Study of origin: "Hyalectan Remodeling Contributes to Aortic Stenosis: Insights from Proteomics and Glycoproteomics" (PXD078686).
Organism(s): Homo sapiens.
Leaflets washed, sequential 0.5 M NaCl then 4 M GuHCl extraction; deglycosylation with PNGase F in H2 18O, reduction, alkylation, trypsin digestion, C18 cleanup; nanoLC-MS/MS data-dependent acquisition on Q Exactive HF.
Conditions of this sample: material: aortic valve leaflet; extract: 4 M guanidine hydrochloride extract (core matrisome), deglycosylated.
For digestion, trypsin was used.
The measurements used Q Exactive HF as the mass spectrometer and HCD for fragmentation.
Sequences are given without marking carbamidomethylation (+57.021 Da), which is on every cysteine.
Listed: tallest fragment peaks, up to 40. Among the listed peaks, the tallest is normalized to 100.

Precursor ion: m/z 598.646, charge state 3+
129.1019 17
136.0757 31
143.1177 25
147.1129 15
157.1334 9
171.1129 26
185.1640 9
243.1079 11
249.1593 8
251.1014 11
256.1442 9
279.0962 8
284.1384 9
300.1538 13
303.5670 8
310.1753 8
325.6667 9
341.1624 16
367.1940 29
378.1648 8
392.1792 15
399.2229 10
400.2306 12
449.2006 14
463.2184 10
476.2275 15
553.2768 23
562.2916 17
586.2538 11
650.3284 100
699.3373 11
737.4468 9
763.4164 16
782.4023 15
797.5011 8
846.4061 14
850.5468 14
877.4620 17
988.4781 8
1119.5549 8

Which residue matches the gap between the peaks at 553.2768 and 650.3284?
They sit 97.0516 apart, and that matches proline (P) (residue mass 97.0528).

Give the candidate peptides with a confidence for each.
{"VAIDYINQNLPWGYK": "very high, 99%"}

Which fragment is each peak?
y1 = 147.1129; y2 = 310.1753; y3 = 367.1940; y4 = 553.2768; y5 = 650.3284; y5^2 = 325.6667; y6 = 763.4164; y7 = 877.4620; y9 = 1119.5549; b2 = 171.1129; b4 = 399.2229; b5 = 562.2916; y1-18 = 129.1019; y8-17 = 988.4781; a2 = 143.1177; int(NQ) = 243.1079; int(DY-28) = 251.1014; int(PW-28) = 256.1442; int(DY) = 279.0962; int(PW) = 284.1384; int(AID) = 300.1538; int(PWG) = 341.1624; int(IDY) = 392.1792; int(AIDY) = 463.2184; Y immonium = 136.0757

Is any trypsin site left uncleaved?
No.